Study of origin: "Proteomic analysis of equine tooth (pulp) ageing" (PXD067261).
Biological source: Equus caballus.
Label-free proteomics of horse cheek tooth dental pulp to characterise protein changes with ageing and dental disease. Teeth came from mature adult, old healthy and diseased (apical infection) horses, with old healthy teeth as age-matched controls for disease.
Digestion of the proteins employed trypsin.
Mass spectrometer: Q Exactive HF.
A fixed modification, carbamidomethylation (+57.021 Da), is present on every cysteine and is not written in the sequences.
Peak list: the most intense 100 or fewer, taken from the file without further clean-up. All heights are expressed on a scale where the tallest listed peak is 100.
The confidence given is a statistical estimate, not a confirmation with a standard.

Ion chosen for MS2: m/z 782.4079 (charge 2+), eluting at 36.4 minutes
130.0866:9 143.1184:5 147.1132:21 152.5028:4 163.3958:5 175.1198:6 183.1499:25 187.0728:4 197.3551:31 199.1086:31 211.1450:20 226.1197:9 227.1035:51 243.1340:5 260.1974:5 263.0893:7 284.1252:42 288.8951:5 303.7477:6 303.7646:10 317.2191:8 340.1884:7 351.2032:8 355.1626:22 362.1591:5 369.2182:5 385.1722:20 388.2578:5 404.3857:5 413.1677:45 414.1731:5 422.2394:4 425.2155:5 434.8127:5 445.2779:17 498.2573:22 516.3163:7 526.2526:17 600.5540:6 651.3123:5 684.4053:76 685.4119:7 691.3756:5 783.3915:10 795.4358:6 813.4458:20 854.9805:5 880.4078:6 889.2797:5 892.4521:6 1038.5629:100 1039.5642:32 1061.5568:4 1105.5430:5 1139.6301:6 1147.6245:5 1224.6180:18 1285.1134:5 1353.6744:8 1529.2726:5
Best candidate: LPEGEPQEPAAGAGLK
Confidence in the match: high
Modified residues: none; Mass error: +4.6 ppm; Intensity explained: 76%; Backbone bonds with an ion: 11 of 15; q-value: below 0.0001; Order not fixed by the main ion series: L1-P2, G4-E5, P6-Q7, P9-A10
Peak assignments:
ion	m/z
y1-NH3	130.0866
y1	147.1132
a2	183.1499
EG internal	187.0728
PE-CO internal	199.1086
b2	211.1450
PQ internal	226.1197
PE internal	227.1035
y2	260.1974
PEG internal	284.1252
y3	317.2191
b3	340.1884
EPQ internal	355.1626
y4	388.2578
PEGE internal	413.1677
PEGE internal 13C	414.1731
PAAGAG internal	425.2155
y5	445.2779
a5	498.2573
y6	516.3163
b5	526.2526
y8	684.4053
y8 13C	685.4119
y9-H2O	795.4358
y9	813.4458
b8	880.4078
y11	1038.5629
y11 13C	1039.5642
y13	1224.6180
y14	1353.6744